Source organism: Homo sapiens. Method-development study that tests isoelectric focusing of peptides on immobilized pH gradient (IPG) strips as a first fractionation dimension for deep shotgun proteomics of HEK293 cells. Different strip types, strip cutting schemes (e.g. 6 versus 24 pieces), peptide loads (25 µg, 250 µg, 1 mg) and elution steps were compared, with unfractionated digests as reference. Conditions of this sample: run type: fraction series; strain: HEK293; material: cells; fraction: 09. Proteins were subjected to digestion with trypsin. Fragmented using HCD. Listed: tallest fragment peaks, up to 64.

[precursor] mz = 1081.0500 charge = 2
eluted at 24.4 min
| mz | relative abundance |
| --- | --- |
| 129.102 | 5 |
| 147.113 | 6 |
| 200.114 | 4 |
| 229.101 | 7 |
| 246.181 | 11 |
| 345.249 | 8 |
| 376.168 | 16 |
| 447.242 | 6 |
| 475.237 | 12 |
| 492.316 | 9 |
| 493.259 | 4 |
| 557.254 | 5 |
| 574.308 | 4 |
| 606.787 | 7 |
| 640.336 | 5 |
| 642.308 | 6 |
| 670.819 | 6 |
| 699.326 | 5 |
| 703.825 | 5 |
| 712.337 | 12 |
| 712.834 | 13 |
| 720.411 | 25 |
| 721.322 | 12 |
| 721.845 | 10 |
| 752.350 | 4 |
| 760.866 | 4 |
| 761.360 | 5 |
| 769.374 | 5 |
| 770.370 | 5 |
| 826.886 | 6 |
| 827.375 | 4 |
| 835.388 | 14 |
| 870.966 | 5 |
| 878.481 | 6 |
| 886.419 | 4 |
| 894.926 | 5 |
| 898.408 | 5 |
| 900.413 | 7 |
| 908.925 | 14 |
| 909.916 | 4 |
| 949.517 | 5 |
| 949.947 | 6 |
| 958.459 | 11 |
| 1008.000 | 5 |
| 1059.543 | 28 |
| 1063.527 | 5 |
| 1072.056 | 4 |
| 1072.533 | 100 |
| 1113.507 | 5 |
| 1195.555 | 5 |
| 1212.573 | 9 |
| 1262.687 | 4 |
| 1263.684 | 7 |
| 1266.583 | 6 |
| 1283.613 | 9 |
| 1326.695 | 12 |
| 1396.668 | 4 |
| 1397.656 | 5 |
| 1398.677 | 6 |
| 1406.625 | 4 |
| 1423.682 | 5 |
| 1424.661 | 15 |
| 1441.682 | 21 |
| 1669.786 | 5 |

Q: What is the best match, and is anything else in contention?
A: (+43.01)-RGHVFEESQVAGTPMFVVK
Estimated confidence: almost certain

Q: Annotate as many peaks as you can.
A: 1072.53 (precursor-NH3^2), 720.41 (y6), 1441.68 (b13), 376.17 (PMF internal), 1424.66 (b13-NH3), 908.93 (b16^2), 835.39 (b15^2), 712.83 (b13-NH3^2), 712.34 (b13-H2O^2), 475.24 (PMFV internal), 246.18 (y2), 958.46 (b17^2), 1212.57 (b10), 1283.61 (b11), 492.32 (y4), 345.25 (y3), 229.10 (PM internal), 606.79 (b10^2), 900.41 (b16-NH3^2), 1263.68 (y12), 878.48 (y8), 1266.58 (b11-NH3), 670.82 (b12^2), 147.11 (y1), 642.31 (b11^2), 949.95 (b17-NH3^2), 898.41 (b7), 1669.79 (b15), 949.52 (y9), 1423.68 (b13-H2O), 1195.56 (b10-NH3), 769.37 (b6), 557.25 (b9^2), 640.34 (b5), 1113.51 (b9), 761.36 (b14-NH3^2), 129.10 (y1-H2O), 1008.00 (b18^2), 493.26 (b4), 200.11 (b1), 574.31 (PMFVV internal), 752.35 (b6-NH3), 760.87 (b14-H2O^2)

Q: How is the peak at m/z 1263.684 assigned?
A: The peak at m/z 1263.684 comes from y12, that is, the last 12 residues (SQVAGTPMFVVK), charge 1+.

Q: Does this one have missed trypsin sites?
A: Missed cleavage count: 1; located after R1.

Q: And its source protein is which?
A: Elongation factor 2 (EEF2, P13639), residues 767 to 785.